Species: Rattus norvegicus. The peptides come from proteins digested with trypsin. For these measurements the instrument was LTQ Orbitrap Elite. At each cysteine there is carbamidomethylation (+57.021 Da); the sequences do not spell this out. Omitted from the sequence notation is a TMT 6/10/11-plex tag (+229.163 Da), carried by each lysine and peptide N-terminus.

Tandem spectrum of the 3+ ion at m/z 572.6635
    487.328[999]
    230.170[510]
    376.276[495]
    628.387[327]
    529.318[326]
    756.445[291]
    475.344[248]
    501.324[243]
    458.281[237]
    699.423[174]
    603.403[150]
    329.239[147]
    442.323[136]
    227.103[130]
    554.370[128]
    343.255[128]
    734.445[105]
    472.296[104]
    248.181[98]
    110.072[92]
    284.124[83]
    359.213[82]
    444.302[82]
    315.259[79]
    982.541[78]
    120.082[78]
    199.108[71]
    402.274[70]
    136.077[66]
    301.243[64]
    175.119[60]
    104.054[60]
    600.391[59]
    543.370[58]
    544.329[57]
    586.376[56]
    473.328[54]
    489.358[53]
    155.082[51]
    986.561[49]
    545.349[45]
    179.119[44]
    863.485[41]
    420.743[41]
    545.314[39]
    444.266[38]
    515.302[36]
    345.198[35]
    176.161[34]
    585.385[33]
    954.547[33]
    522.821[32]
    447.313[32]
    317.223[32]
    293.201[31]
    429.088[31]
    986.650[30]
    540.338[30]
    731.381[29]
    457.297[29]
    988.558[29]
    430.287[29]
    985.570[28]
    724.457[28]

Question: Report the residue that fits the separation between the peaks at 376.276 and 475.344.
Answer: The gap is 99.068, which matches valine (V), residue mass 99.068.

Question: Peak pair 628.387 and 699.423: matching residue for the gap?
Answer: For a gap of 71.036, the match is alanine (A), with residue mass 71.037.

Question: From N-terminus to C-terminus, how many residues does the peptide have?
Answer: Number of residues: 12.

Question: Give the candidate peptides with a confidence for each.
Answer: DLAVAGPEMQVK, 99%

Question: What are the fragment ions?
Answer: 230.170 tag ion, 376.276 y1, 628.387 b4, 529.318 b3, 756.445 b6, 475.344 y2, 501.324 a3, 458.281 b2, 699.423 b5, 603.403 y3, 227.103 internal-PE, 734.445 y4, 284.124 internal-GPE, 359.213 y4-NH3²⁺, 982.541 b8, 199.108 internal-PE-CO, 104.054 imm. M, 600.391 a4, 586.376 y3-NH3, 155.082 internal-GP, 863.485 y5, 345.198 b1, 954.547 a8, 430.287 a2

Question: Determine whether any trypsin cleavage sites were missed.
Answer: Zero missed sites.